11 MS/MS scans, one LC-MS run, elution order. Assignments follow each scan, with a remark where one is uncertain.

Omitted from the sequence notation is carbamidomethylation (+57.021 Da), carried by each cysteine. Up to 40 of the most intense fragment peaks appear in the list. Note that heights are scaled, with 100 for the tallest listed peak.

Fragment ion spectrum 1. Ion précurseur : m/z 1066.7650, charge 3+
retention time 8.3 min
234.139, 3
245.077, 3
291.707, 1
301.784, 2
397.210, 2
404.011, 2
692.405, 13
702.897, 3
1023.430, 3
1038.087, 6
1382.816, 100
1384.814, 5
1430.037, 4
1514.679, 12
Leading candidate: no peptide assigned

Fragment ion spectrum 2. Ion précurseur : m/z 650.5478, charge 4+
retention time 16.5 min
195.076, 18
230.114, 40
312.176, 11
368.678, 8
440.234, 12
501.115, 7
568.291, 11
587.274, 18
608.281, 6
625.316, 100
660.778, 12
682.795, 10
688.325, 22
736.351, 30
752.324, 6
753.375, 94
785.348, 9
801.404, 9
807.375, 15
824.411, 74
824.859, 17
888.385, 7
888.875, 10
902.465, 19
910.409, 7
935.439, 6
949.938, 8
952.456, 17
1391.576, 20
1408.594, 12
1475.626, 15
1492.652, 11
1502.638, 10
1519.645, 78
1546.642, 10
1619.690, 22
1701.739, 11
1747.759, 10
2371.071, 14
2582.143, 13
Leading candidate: no reliable match

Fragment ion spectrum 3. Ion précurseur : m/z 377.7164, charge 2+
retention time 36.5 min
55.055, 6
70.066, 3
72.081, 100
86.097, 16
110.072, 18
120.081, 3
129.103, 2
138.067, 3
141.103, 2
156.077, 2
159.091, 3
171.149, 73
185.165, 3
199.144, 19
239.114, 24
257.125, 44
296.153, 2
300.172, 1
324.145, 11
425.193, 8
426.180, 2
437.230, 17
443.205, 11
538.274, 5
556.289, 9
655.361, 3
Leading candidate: unknown

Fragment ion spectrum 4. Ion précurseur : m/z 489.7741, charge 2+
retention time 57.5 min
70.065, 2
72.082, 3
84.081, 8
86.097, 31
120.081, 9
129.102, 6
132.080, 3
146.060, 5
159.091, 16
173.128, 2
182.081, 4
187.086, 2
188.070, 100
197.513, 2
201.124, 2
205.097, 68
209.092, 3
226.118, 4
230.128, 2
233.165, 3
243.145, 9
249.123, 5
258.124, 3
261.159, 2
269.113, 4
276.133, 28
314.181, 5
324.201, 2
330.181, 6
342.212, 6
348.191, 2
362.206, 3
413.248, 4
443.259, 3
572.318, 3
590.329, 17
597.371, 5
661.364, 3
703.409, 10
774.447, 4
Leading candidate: unassigned

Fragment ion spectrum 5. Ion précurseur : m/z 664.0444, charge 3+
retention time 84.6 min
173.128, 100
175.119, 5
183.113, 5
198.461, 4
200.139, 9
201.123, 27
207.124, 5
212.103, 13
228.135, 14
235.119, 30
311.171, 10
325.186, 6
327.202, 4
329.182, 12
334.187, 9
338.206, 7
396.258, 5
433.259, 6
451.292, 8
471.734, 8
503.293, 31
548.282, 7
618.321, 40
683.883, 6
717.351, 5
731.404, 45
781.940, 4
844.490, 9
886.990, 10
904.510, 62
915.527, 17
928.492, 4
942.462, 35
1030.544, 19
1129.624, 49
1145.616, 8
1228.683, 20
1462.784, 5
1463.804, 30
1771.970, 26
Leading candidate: not identified

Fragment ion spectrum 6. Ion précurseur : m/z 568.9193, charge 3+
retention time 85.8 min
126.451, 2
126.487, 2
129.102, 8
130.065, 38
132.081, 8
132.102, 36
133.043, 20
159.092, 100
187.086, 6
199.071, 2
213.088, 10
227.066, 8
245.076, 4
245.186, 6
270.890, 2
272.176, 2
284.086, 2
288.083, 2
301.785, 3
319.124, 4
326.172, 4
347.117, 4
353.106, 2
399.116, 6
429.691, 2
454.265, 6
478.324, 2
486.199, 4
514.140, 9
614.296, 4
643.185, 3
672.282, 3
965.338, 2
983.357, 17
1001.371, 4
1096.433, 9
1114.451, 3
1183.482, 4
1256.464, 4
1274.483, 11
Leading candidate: no peptide assigned

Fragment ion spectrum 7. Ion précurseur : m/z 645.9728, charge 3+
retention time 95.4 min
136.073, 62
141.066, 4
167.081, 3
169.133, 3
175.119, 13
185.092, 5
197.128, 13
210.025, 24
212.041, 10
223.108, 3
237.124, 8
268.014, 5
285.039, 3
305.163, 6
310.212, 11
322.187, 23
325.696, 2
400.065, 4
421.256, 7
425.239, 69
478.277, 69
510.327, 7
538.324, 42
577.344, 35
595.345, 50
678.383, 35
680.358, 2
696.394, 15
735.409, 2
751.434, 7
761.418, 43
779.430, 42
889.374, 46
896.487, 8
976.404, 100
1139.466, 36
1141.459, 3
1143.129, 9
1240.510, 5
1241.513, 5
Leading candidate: none found

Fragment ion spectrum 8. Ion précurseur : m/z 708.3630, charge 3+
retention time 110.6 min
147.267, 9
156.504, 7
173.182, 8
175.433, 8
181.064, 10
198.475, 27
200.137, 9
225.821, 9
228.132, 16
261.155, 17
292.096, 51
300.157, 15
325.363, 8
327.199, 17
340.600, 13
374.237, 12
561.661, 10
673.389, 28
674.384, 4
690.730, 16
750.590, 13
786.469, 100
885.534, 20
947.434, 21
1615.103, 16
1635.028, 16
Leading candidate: not identified

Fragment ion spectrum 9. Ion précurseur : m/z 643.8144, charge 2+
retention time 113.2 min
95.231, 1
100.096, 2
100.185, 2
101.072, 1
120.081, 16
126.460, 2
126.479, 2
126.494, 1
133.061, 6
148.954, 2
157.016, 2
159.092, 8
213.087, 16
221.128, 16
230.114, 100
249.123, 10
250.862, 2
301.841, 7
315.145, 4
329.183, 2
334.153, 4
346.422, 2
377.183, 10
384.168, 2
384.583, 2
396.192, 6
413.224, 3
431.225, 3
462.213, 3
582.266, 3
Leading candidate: unassigned

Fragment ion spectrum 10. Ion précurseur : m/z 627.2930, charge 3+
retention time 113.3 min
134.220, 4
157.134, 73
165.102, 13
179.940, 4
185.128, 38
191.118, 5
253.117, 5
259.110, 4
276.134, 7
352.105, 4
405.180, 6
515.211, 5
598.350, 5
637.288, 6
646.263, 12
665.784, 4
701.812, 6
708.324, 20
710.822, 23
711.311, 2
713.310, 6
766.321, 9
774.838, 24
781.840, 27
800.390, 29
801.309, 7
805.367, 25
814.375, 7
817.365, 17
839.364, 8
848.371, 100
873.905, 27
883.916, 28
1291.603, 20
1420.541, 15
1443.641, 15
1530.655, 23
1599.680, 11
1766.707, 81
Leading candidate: no reliable match

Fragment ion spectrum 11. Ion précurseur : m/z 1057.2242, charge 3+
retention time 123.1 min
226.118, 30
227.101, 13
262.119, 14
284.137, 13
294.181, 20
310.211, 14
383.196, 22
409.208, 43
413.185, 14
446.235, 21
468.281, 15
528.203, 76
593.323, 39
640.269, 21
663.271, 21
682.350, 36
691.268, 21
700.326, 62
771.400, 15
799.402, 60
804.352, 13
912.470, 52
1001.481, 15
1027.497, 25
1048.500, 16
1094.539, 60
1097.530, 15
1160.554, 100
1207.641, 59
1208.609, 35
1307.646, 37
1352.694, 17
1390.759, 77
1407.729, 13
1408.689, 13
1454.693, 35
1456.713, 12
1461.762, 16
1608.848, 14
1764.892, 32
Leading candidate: GSPAPQPGIDPYILPVIFGMFEIHPTTFK
Probability correct: 60%
Not ruled out: none in contention
Annotation: 294.181 y2, 593.323 y5, 1307.646 y11, 1454.693 y12

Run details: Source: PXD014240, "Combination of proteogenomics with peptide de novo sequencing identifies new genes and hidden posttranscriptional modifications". In terms of species, the sample is from Sordaria macrospora. Sample conditions: strain: R19027 (wild type); genotype: wild type; genome: PRJNA391581; material: mycelium; time: 7 days; medium: BMM liquid medium; method: trypsin digestion, pH 8. Proteins were proteolysed with trypsin.